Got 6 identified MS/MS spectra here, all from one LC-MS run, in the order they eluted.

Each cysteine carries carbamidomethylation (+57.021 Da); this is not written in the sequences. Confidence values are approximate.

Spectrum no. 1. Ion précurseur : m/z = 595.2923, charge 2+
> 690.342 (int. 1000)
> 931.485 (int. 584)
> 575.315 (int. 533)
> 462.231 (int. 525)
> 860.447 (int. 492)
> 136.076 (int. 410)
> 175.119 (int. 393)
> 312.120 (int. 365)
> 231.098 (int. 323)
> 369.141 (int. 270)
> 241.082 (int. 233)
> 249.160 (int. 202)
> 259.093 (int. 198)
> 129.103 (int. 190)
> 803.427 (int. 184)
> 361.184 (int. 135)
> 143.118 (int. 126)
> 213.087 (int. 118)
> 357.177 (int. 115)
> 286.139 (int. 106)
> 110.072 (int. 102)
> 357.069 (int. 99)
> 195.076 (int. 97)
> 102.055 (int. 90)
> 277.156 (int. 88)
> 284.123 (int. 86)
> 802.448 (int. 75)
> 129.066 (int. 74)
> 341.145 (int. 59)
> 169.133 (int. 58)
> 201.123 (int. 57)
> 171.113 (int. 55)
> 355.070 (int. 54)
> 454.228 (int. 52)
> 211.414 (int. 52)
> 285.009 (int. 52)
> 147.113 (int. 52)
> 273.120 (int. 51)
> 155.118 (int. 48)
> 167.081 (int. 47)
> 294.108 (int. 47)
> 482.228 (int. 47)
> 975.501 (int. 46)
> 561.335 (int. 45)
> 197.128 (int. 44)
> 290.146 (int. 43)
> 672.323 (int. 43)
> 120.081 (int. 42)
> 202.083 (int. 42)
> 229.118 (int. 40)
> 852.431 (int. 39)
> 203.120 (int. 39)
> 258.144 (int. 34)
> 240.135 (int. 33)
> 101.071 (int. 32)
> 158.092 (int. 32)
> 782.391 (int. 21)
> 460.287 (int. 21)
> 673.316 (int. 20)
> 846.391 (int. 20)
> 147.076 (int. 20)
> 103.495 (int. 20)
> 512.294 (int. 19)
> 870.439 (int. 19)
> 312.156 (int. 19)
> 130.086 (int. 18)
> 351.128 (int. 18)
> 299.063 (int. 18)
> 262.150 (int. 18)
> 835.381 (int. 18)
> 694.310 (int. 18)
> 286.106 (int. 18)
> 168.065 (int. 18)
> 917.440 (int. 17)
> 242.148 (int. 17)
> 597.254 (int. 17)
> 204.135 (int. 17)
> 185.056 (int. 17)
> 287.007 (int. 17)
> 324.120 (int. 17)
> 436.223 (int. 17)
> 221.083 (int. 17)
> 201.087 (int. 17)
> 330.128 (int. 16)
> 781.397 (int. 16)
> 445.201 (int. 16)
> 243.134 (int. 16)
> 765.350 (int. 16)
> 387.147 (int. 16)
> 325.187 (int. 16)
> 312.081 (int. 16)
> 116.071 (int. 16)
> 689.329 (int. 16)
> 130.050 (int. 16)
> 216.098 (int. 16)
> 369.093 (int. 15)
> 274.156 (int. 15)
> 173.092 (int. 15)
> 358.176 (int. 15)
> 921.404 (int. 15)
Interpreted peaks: {"y1": 175.119, "y2": 290.146, "y3": 361.184, "y4": 462.231, "y5": 575.315, "y6": 690.342, "y7": 803.427, "y8": 860.447, "y9": 931.485, "b2": 259.093, "b3": 330.128, "y1-NH3": 158.092, "y2-NH3": 273.120, "y4-NH3": 445.201, "y6-NH3": 673.316, "b2-H2O": 241.082, "b3-H2O": 312.120, "b4-H2O": 369.141, "b5-H2O": 482.228, "b6-H2O": 597.254, "a1": 102.055, "a2": 231.098, "AG-CO internal": 101.071, "AG internal": 129.066, "GL-CO internal": 143.118, "GL internal": 171.113, "TA internal": 173.092, "EA internal": 201.087, "LD-CO internal": 201.123, "LD internal": 229.118, "AGL internal": 242.148, "GLD internal": 286.139, "AGLD internal": 357.177}
Top candidate: EEAGLDITADR
Confidence in the match: 0.90
Precursor mass error: +6.6 ppm

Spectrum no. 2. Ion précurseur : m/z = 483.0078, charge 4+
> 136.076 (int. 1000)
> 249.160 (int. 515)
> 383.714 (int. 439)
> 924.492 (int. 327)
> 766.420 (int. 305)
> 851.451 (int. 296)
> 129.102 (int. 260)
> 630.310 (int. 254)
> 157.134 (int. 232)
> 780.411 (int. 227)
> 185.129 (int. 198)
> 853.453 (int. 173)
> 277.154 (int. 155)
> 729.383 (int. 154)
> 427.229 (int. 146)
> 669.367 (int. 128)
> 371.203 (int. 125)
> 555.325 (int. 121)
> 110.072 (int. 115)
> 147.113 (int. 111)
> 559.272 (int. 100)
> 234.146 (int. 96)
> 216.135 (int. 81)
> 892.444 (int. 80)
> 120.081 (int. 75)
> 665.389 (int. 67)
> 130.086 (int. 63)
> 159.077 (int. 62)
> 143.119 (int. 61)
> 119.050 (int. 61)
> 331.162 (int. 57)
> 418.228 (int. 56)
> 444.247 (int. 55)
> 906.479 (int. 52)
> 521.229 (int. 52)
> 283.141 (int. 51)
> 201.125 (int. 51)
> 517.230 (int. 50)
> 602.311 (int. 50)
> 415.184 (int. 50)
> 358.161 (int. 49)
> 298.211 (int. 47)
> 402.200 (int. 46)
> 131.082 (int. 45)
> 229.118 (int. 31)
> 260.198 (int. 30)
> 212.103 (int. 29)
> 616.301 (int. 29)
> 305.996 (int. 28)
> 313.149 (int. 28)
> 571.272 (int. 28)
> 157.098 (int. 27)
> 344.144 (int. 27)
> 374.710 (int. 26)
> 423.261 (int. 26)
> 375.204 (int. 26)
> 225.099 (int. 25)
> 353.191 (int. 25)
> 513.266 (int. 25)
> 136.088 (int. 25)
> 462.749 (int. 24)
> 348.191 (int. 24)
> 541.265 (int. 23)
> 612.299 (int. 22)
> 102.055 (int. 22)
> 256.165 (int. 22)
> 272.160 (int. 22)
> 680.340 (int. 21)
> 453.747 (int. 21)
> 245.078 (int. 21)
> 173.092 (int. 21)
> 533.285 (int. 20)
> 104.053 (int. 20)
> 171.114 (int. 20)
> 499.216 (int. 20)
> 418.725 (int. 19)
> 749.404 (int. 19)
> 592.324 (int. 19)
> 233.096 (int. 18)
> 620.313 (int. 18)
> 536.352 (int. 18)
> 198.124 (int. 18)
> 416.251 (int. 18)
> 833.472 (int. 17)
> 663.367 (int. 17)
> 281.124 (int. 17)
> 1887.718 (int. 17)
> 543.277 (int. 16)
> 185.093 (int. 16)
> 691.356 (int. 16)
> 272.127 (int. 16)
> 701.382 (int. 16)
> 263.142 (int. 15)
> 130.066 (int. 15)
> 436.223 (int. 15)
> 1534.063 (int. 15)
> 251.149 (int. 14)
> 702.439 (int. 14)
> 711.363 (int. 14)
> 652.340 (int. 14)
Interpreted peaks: {"y1": 147.113, "y2": 234.146, "y3": 371.203, "y5": 555.325, "y6": 669.367, "y7": 766.420, "y7²⁺": 383.714, "y8": 853.453, "y8²⁺": 427.229, "y9": 924.492, "y9²⁺": 462.749, "b2": 216.135, "b3": 331.162, "b4": 444.247, "b5": 559.272, "b6": 630.310, "b7": 729.383, "b8": 892.444, "y1-H2O": 129.102, "y1-NH3": 130.086, "y3-H2O": 353.191, "y6-NH3": 652.340, "y7-H2O²⁺": 374.710, "y7-NH3²⁺": 375.204, "y8-H2O²⁺": 418.228, "y9-H2O": 906.479, "y9-H2O²⁺": 453.747, "b2-H2O": 198.124, "b3-H2O": 313.149, "b5-H2O": 541.265, "b6-H2O": 612.299, "b7-H2O": 711.363, "a4": 416.251, "a6": 602.311, "a7": 701.382, "AS-CO internal": 131.082, "AV-CO internal": 143.119, "SP-CO internal": 157.098, "IA-CO internal": 157.134, "AS internal": 159.077, "AV internal": 171.114, "SP internal": 185.093, "IA internal": 185.129, "DI-CO internal": 201.125, "PN internal": 212.103, "HS internal": 225.099, "DI internal": 229.118, "YI-CO internal": 249.160, "LH internal": 251.149, "VY internal": 263.142, "IAS internal": 272.160, "YI internal": 277.154, "PNA internal": 283.141, "DID internal": 344.144, "YIA internal": 348.191, "DIDA internal": 415.184, "PNALH internal": 533.285, "PNALHS internal": 620.313, "imm(H)": 110.072, "imm(Y)": 136.076}
Top candidate: SKDIDAVYIASPNALHSK
Confidence in the match: 0.99
Precursor mass error: +0.9 ppm

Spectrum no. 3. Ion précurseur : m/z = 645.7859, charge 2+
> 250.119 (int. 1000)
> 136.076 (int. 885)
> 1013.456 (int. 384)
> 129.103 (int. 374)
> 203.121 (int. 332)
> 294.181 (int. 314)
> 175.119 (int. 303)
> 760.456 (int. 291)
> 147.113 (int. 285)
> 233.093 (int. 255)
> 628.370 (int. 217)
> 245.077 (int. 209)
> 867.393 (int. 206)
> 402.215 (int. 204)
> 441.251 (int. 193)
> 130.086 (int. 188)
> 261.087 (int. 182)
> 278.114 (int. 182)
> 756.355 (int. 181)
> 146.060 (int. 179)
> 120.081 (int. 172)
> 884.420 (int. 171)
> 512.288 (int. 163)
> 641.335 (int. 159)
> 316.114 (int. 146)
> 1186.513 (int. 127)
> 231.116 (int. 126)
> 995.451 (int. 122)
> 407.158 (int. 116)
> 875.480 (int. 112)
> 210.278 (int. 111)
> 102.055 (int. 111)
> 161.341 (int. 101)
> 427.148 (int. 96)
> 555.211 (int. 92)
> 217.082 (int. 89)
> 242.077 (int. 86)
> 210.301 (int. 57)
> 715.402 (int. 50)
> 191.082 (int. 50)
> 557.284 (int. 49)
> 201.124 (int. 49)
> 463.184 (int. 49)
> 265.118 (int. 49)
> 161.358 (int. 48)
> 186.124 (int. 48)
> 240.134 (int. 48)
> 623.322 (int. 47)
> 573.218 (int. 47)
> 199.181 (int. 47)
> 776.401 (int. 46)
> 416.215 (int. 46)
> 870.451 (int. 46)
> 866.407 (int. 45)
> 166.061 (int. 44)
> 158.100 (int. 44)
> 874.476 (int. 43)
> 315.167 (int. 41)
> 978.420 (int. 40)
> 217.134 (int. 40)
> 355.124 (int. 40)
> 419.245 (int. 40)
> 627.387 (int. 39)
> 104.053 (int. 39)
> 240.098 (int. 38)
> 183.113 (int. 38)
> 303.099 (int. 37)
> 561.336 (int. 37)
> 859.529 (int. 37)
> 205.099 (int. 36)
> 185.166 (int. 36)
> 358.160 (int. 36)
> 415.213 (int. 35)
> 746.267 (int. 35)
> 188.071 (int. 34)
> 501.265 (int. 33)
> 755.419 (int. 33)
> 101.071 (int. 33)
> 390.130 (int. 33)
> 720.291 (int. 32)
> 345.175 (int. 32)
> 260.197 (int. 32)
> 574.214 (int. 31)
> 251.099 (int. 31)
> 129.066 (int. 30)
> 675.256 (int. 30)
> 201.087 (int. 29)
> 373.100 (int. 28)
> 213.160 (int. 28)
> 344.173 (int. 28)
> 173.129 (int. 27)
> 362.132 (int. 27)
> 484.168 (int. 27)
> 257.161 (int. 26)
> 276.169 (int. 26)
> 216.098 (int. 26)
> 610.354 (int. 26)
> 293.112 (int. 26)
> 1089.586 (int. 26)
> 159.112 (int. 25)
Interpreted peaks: {"y1": 147.113, "y2": 294.181, "y3": 441.251, "y4": 512.288, "y5": 641.335, "y6": 756.355, "y7": 884.420, "y8": 1013.456, "b2": 278.114, "b3": 407.158, "y1-H2O": 129.103, "y1-NH3": 130.086, "y5-H2O": 623.322, "y7-H2O": 866.407, "y7-NH3": 867.393, "y8-H2O": 995.451, "b2-NH3": 261.087, "b3-NH3": 390.130, "a2": 250.119, "EA internal": 201.087, "DE-CO internal": 217.082, "DE internal": 245.077, "YE-CO internal": 265.118, "YE internal": 293.112, "DEA internal": 316.114, "DEAF internal": 463.184, "imm(Q)": 101.071, "imm(E)": 102.055, "imm(F)": 120.081, "imm(Y)": 136.076}
Top candidate: NYEQDEAFFK
Confidence in the match: 0.99
Precursor mass error: +0.6 ppm

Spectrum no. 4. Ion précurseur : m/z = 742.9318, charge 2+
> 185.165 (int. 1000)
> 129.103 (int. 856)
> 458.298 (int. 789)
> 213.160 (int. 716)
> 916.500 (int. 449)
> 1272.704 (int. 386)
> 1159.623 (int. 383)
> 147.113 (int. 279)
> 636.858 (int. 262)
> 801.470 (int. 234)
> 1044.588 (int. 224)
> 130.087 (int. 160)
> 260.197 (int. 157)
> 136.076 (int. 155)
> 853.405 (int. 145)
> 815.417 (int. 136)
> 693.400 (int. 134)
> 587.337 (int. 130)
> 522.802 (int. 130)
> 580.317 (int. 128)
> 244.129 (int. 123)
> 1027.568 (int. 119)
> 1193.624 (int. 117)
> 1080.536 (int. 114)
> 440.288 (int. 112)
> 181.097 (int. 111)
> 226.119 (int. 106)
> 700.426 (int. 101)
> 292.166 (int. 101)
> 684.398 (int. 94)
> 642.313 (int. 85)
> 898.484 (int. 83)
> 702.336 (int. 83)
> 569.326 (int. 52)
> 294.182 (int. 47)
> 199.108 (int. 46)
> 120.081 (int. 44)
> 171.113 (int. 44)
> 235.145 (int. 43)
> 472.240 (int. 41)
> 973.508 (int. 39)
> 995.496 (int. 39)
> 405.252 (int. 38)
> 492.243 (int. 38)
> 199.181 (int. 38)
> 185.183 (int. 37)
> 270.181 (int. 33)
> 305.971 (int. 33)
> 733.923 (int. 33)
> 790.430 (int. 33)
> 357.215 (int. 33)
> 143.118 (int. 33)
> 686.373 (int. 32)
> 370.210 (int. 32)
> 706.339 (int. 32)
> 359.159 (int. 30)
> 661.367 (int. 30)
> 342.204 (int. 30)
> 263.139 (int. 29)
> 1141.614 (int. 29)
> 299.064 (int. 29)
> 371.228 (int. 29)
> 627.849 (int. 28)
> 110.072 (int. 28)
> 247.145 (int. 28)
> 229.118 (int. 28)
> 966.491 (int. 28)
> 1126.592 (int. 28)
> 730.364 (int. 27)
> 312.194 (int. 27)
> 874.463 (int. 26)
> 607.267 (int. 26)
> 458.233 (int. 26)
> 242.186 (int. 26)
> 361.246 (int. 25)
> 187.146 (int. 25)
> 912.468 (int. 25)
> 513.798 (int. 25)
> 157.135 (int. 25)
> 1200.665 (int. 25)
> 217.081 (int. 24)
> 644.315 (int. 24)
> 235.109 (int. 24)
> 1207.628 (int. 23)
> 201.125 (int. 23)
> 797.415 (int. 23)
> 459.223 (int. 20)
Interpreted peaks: {"y1": 147.113, "y2": 260.197, "y3": 361.246, "y4": 458.298, "y5": 587.337, "y6": 700.426, "y7": 801.470, "y8": 916.500, "y9": 1044.588, "y9²⁺": 522.802, "y10": 1159.623, "y10²⁺": 580.317, "y11": 1272.704, "y11²⁺": 636.858, "y12²⁺": 693.400, "b2": 213.160, "b6": 684.398, "b9": 1027.568, "y1-H2O": 129.103, "y1-NH3": 130.087, "y2-H2O": 242.186, "y4-H2O": 440.288, "y5-H2O": 569.326, "y6-NH3²⁺": 342.204, "y8-H2O": 898.484, "y9-H2O²⁺": 513.798, "y10-H2O": 1141.614, "y11-H2O²⁺": 627.849, "b12-NH3²⁺": 661.367, "a2": 185.165, "prec-H2O²⁺": 733.923, "PT-CO internal": 171.113, "PT-H2O internal": 181.097, "PT internal": 199.108, "ID-CO internal": 201.125, "DT internal": 217.081, "ID internal": 229.118, "DK internal": 244.129, "PTL-H2O internal": 294.182, "PTL internal": 312.194, "IDK internal": 357.215, "DKD internal": 359.159, "IDKD internal": 472.240}
Top candidate: VIIDKDTLEPTLK
Confidence in the match: 0.99
Precursor mass error: -0.5 ppm
Likely interfering peptide: YKINLFVDNGSSK (2+), giving b2 292.166, b3 405.252, y5 492.243, y6 607.267, y7 706.339, y8 853.405, y9 966.491, y10 1080.536, y11 1193.624

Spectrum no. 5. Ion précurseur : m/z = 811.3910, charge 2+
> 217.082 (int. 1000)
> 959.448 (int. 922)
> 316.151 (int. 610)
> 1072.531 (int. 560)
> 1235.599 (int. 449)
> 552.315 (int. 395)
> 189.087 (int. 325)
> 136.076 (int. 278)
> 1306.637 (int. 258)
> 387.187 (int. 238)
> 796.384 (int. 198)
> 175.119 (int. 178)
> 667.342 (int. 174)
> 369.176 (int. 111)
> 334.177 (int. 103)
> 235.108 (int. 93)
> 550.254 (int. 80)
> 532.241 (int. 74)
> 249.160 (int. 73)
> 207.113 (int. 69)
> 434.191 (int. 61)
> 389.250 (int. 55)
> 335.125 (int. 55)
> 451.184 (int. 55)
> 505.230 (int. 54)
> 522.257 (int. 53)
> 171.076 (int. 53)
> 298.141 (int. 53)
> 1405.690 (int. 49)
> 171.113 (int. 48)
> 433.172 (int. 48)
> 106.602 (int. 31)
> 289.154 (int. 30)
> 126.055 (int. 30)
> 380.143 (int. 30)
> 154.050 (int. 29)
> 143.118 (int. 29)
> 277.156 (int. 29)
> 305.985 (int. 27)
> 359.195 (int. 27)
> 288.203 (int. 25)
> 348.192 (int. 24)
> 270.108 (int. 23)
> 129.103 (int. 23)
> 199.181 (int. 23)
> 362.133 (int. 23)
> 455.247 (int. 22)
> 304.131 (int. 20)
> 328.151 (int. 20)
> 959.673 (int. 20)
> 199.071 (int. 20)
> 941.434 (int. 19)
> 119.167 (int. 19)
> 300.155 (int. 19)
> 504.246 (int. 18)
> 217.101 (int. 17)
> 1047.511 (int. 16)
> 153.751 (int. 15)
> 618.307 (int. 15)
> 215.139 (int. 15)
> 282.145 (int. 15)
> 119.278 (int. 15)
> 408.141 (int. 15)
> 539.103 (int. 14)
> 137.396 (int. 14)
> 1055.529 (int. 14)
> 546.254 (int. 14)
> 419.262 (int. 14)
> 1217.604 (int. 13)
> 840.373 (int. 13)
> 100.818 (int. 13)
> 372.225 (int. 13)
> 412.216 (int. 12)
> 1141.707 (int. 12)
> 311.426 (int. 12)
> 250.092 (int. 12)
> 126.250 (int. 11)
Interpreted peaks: {"y1": 175.119, "y2": 288.203, "y3": 389.250, "y4": 552.315, "y5": 667.342, "y6": 796.384, "y7": 959.448, "y8": 1072.531, "y9": 1235.599, "y9²⁺": 618.307, "y10": 1306.637, "y11": 1405.690, "b2": 217.082, "b3": 316.151, "b4": 387.187, "b5": 550.254, "y3-NH3": 372.225, "y7-H2O": 941.434, "b2-H2O": 199.071, "b3-H2O": 298.141, "b4-H2O": 369.176, "b5-H2O": 532.241, "a2": 189.087, "a4": 359.195, "a5": 522.257, "VA-CO internal": 143.118, "VA internal": 171.113, "AY-CO internal": 207.113, "TI internal": 215.139, "AY internal": 235.108, "YI-CO internal": 249.160, "YI internal": 277.156, "EVA-H2O internal": 282.145, "EVA internal": 300.155, "VAY internal": 334.177, "AYI internal": 348.192, "DYT-H2O internal": 362.133, "DYT internal": 380.143, "YED internal": 408.141, "imm(Y)": 136.076}
Top candidate: SEVAYIYEDYTIR
Confidence in the match: 0.99
Precursor mass error: +0.2 ppm

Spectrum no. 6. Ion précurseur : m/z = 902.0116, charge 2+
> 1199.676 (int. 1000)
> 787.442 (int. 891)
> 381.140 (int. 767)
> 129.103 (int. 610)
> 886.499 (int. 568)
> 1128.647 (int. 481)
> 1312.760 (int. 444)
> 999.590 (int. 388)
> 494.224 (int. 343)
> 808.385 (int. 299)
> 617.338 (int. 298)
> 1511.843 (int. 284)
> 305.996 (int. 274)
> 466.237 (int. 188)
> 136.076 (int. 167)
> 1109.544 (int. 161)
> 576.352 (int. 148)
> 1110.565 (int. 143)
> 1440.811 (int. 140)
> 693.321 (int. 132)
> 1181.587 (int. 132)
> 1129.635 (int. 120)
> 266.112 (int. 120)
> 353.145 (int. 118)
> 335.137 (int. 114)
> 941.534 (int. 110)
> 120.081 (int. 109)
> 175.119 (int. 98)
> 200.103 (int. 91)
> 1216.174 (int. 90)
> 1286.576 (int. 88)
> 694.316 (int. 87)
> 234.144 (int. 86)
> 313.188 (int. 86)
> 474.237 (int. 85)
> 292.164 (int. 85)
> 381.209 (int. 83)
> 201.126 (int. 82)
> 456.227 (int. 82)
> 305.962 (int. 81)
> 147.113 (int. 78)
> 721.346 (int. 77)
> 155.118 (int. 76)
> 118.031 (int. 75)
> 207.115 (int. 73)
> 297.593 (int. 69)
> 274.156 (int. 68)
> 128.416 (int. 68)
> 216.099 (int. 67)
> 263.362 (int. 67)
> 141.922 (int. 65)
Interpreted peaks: {"y1": 175.119, "y6": 617.338, "y8": 787.442, "y9": 886.499, "y10": 999.590, "y11": 1128.647, "y12": 1199.676, "y13": 1312.760, "y14": 1440.811, "y15": 1511.843, "b2": 292.164, "b2-H2O": 274.156, "b4-NH3": 474.237, "AQ internal": 200.103, "GSA internal": 216.099, "AQI internal": 313.188, "imm(Y)": 136.076}
Top candidate: KYAQIAELVGLGSANIR
Confidence in the match: 0.99
Precursor mass error: +2.0 ppm

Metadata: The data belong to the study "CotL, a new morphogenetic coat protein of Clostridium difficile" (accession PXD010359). This sample is of Clostridioides difficile 630 origin. enzyme=trypsin. Instrument: Q Exactive HF (fragmentation by HCD).